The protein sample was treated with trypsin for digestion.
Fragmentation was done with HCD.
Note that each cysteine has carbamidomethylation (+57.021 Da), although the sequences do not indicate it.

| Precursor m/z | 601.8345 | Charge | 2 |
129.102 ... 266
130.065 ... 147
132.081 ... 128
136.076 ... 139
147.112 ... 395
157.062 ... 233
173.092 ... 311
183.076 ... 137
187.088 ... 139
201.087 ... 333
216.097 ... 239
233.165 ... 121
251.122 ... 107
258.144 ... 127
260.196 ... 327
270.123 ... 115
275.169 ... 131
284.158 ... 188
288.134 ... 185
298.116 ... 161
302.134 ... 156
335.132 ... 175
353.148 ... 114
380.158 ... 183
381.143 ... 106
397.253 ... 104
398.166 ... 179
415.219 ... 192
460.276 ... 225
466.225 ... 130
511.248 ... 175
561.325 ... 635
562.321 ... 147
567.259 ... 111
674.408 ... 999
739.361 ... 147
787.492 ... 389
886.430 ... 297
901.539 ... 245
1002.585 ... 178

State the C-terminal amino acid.
K, lysine.

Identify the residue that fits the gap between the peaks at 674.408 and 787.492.
The peaks are 113.084 apart, matching leucine or isoleucine (L/I) with residue mass 113.084.

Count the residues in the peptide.
Length: 11 residues.

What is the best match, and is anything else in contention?
EATNILTAELK (high)

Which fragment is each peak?
129.102 is y1-H2O; 147.112 is y1; 173.092 is a2; 183.076 is b2-H2O; 201.087 is b2; 216.097 is int. TN; 260.196 is y2; 302.134 is b3; 398.166 is b4-H2O; 415.219 is int. LTAE; 460.276 is y4; 511.248 is b5-H2O; 561.325 is y5; 674.408 is y6; 787.492 is y7; 901.539 is y8; 1002.585 is y9